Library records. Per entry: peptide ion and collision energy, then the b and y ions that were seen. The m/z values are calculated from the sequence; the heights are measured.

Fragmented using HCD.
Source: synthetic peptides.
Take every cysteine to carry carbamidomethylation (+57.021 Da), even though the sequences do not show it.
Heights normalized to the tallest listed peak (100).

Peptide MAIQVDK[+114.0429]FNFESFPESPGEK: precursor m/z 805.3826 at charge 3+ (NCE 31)
147.113: 4.0 (y1)
203.085: 42.0 (b2)
276.155: 2.0 (y2)
316.169: 14.0 (b3)
372.182: 20.0 (y7++)
430.230: 41.0 (y4)
444.228: 11.0 (b4)
445.716: 3.0 (y8++)
517.262: 21.0 (y5)
543.296: 6.0 (b5)
581.290: 1.0 (b9++)
627.288: 2.0 (y11++)
646.304: 7.0 (y6)
658.323: 3.0 (b6)
719.345: 1.0 (b11++)
743.357: 100.0 (y7)
878.912: 2.0 (y14++)
890.425: 18.0 (y8)
900.461: 2.0 (b7)
936.426: 4.0 (y15++)
977.457: 38.0 (y9)
985.960: 4.0 (y16++)
1041.485: 8.0 (b17++)
1047.529: 3.0 (b8)
1049.990: 3.0 (y17++)
1106.500: 18.0 (y10)
1161.572: 2.0 (b9)
1253.568: 8.0 (y11)
1367.611: 6.0 (y12)
1514.680: 4.0 (y13)

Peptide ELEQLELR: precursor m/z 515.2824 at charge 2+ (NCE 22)
175.119: 26.0 (y1)
243.134: 30.0 (b2)
288.203: 61.0 (y2)
329.698: 17.0 (y5++)
372.177: 8.0 (b3)
394.219: 26.0 (y6++)
417.246: 100.0 (y3)
450.761: 7.0 (y7++)
500.235: 5.0 (b4)
530.330: 90.0 (y4)
613.319: 5.0 (b5)
658.388: 63.0 (y5)
742.362: 3.0 (b6)
787.431: 70.0 (y6)
855.446: 1.0 (b7)
900.515: 2.0 (y7)

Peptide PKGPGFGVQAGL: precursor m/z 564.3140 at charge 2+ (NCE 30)
132.102: 65.0 (y1)
189.123: 100.0 (y2)
226.155: 45.0 (b2)
260.160: 40.0 (y3)
283.176: 13.0 (b3)
321.174: 3.0 (b7++)
370.708: 12.0 (b8++)
380.229: 1.0 (b4)
388.219: 21.0 (y4)
434.737: 62.0 (b9++)
437.251: 9.0 (b5)
470.256: 35.0 (b10++)
498.767: 19.0 (b11++)
544.309: 4.0 (y6)
584.319: 34.0 (b6)
641.341: 21.0 (b7)
691.377: 2.0 (y7)
740.409: 57.0 (b8)
748.399: 2.0 (y8)
845.452: 7.0 (y9)
868.468: 75.0 (b9)
902.473: 17.0 (y10)
939.505: 35.0 (b10)
996.526: 24.0 (b11)
1030.568: 9.0 (y11)

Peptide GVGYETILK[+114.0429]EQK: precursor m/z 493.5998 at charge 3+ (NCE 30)
147.113: 17.0 (y1)
157.097: 39.0 (b2)
214.119: 6.0 (b3)
275.171: 11.0 (y2)
380.222: 6.0 (y5++)
404.214: 19.0 (y3)
436.764: 3.0 (y6++)
487.287: 3.0 (y7++)
551.809: 9.0 (y8++)
607.272: 3.0 (b6)
633.340: 6.0 (y9++)
646.352: 68.0 (y4)
661.851: 10.0 (y10++)
720.356: 4.0 (b7)
759.436: 100.0 (y5)
872.520: 35.0 (y6)
973.568: 54.0 (y7)
1102.610: 22.0 (y8)

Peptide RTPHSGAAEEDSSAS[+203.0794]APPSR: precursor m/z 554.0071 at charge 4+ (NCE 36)
175.119: 7.0 (y1)
228.632: 24.0 (y4++)
246.638: 7.0 (b4++)
258.156: 8.0 (b2)
290.154: 3.0 (b5++)
318.664: 23.0 (b6++)
354.183: 41.0 (b7++)
359.204: 15.0 (y3)
389.701: 33.0 (b8++)
454.223: 45.0 (b9++)
456.257: 100.0 (y4)
492.268: 23.0 (b4)
518.744: 29.0 (b10++)
527.294: 32.0 (y5)
576.257: 56.0 (b11++)
579.300: 9.0 (b5)
619.773: 18.0 (b12++)
620.273: 12.0 (y17+++)
663.289: 6.0 (b13++)
707.358: 14.0 (b7)
778.395: 13.0 (b8)
907.438: 15.0 (b9)
975.474: 6.0 (y8)
1036.481: 7.0 (b10)
1151.508: 6.0 (b11)

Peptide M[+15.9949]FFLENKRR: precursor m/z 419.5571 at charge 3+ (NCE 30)
175.119: 29.0 (y1)
287.183: 59.0 (y4++)
295.111: 3.0 (b2)
351.704: 14.0 (y5++)
408.246: 52.0 (y6++)
442.180: 3.0 (b3)
481.780: 100.0 (y7++)
555.314: 76.0 (y8++)

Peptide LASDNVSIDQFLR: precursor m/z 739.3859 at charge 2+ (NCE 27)
175.119: 5.0 (y1)
185.128: 15.0 (b2)
272.160: 4.0 (b3)
288.203: 4.0 (y2)
387.187: 5.0 (b4)
435.271: 6.0 (y3)
501.230: 5.0 (b5)
546.296: 2.0 (y9++)
563.330: 10.0 (y4)
600.299: 12.0 (b6)
647.325: 3.0 (y11++)
678.357: 22.0 (y5)
682.844: 2.0 (y12++)
687.331: 2.0 (b7)
791.441: 16.0 (y6)
878.473: 100.0 (y7)
977.541: 15.0 (y8)
1091.584: 10.0 (y9)
1206.611: 7.0 (y10)
1293.643: 16.0 (y11)
1364.680: 3.0 (y12)

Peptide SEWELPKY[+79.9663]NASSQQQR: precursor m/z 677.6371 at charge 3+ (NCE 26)
175.119: 5.0 (y1)
217.082: 22.0 (b2)
280.151: 4.0 (y4++)
303.178: 6.0 (y2)
323.667: 6.0 (y5++)
367.183: 8.0 (y6++)
403.161: 12.0 (b3)
431.236: 14.0 (y3)
532.204: 21.0 (b4)
559.295: 17.0 (y4)
614.258: 9.0 (b9++)
645.288: 17.0 (b5)
646.327: 38.0 (y5)
649.776: 12.0 (b10++)
693.292: 4.0 (b11++)
693.812: 100.0 (y11++)
733.359: 42.0 (y6)
742.341: 6.0 (b6)
750.354: 42.0 (y12++)
804.396: 7.0 (y7)
814.875: 19.0 (y13++)
907.915: 52.0 (y14++)
918.439: 2.0 (y8)
1113.465: 2.0 (b8)
1161.468: 3.0 (y9)
1227.508: 5.0 (b9)
1298.545: 5.0 (b10)
1386.616: 2.0 (y11)

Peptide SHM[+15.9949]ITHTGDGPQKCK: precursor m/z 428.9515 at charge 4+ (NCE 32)
147.113: 20.0 (y1)
225.098: 100.0 (b2)
293.636: 3.0 (b5++)
307.143: 41.0 (y2)
330.679: 13.0 (y5++)
359.189: 55.0 (y6++)
362.166: 10.0 (b6++)
372.134: 11.0 (b3)
376.514: 10.0 (y10+++)
410.196: 4.0 (y11+++)
435.238: 22.0 (y3)
445.213: 15.0 (y8++)
485.218: 4.0 (b4)
495.737: 31.0 (y9++)
498.714: 14.0 (b9++)
527.225: 37.0 (b10++)
563.297: 9.0 (y4)
564.267: 8.0 (y10++)
614.791: 12.0 (y11++)
717.371: 11.0 (y6)
990.467: 3.0 (y9)

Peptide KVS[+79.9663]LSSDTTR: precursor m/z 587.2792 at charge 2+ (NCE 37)
175.119: 39.1 (y1)
228.171: 59.3 (b2)
276.167: 7.8 (y2)
377.214: 78.1 (y3)
492.241: 10.9 (y4)
579.273: 29.7 (y5)
666.305: 100.0 (y6)
779.389: 81.2 (y7)
946.388: 10.9 (y8)

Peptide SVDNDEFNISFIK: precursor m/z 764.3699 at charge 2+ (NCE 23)
147.113: 31.0 (y1)
187.108: 63.0 (b2)
260.197: 23.0 (y2)
302.135: 25.0 (b3)
407.265: 24.0 (y3)
416.178: 10.0 (b4)
494.297: 84.0 (y4)
531.205: 19.0 (b5)
607.381: 18.0 (y5)
613.806: 3.0 (y10++)
660.247: 9.0 (b6)
671.320: 39.0 (y11++)
720.854: 7.0 (y12++)
721.424: 42.0 (y6)
807.316: 4.0 (b7)
868.493: 65.0 (y7)
921.358: 4.0 (b8)
997.535: 44.0 (y8)
1034.443: 17.0 (b9)
1112.562: 35.0 (y9)
1121.475: 4.0 (b10)
1226.605: 27.0 (y10)
1268.543: 3.0 (b11)
1341.632: 100.0 (y11)
1381.627: 5.0 (b12)

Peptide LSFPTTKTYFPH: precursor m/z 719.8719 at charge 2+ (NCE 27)
156.077: 19.0 (y1)
201.123: 9.0 (b2)
253.130: 63.0 (y2)
348.192: 2.0 (b3)
400.198: 7.0 (y3)
445.245: 1.0 (b4)
447.229: 2.0 (y7++)
497.753: 3.0 (y8++)
546.280: 100.0 (y9++)
563.261: 3.0 (y4)
619.814: 50.0 (y10++)
642.337: 1.0 (b11++)
647.340: 1.0 (b6)
663.330: 12.0 (y11++)
664.309: 8.0 (y5)
775.435: 1.0 (b7)
792.404: 5.0 (y6)
876.483: 2.0 (b8)
893.452: 6.0 (y7)
994.499: 7.0 (y8)
1039.546: 4.0 (b9)
1091.552: 35.0 (y9)
1186.614: 18.0 (b10)
1238.620: 2.0 (y10)
1283.667: 2.0 (b11)
1325.652: 1.0 (y11)

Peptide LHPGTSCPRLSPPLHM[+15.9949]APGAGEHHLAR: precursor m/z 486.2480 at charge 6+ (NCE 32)
175.119: 16.0 (y1)
246.156: 11.0 (y2)
248.653: 16.0 (y4++)
251.150: 100.0 (b2)
273.812: 2.0 (y7+++)
297.156: 3.0 (b6++)
297.491: 4.0 (y8+++)
317.183: 26.0 (y5++)
348.203: 2.0 (b3)
348.849: 7.0 (y10+++)
359.240: 22.0 (y3)
381.704: 2.0 (y6++)
405.224: 3.0 (b4)
410.215: 31.0 (y7++)
435.224: 2.0 (b12+++)
445.733: 21.0 (y8++)
467.226: 14.0 (y13+++)
474.244: 34.0 (y9++)
496.299: 37.0 (y4)
504.921: 2.0 (y14+++)
506.272: 4.0 (b5)
522.770: 48.0 (y10++)
537.272: 7.0 (y15+++)
558.289: 14.0 (y11++)
560.290: 3.0 (b10++)
569.623: 4.0 (y16+++)
593.304: 4.0 (b6)
599.968: 3.0 (b16+++)
603.806: 8.0 (b11++)
623.647: 2.0 (b17+++)
631.807: 5.0 (y12++)
633.358: 12.0 (y5)
652.332: 2.0 (b12++)
688.362: 5.0 (y19+++)
700.336: 5.0 (y13++)
700.859: 14.0 (b13++)
757.401: 4.0 (b14++)
819.422: 6.0 (y7)
890.459: 3.0 (y8)
947.481: 4.0 (y9)
1044.533: 7.0 (y10)
1115.570: 2.0 (y11)

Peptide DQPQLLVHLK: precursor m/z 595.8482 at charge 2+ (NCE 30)
147.113: 4.0 (y1)
244.093: 29.0 (b2)
260.197: 5.0 (y2)
397.256: 12.0 (y3)
425.779: 1.0 (y7++)
469.204: 1.0 (b4)
474.305: 100.0 (y8++)
496.324: 8.0 (y4)
582.288: 2.0 (b5)
609.408: 10.0 (y5)
722.492: 21.0 (y6)
850.551: 7.0 (y7)
947.604: 70.0 (y8)
1044.584: 1.0 (b9)